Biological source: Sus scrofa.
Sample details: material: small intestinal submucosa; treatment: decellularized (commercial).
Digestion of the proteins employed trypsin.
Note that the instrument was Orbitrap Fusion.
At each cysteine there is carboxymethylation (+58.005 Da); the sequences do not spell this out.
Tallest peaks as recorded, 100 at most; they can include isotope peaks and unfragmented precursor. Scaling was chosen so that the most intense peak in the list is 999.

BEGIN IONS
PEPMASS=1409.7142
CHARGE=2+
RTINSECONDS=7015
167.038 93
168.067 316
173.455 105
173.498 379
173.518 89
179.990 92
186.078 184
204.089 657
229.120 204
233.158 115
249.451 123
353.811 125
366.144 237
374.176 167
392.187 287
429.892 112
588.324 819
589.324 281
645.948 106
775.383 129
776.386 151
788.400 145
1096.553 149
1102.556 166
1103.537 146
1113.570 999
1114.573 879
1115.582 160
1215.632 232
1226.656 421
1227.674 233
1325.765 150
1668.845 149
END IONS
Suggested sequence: EVYVPSSIFQDDLVIPDIAEPGTWK [0.90]
Elemental formula: C131H196N28O41
Precursor error: +0.9 ppm
Bond coverage: 7 of 24
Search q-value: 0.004
Measured neutral mass: 2817.414 Da
Ion assignments: 588.324 y5, 788.400 y7, 1113.570 y10, 1226.656 y11, 1668.845 y15, 229.120 b2, 392.187 b3, 1096.553 y10-17, 374.176 b3-18, 589.324 y5 iso1, 1114.573 y10 iso1, 1115.582 y10 iso2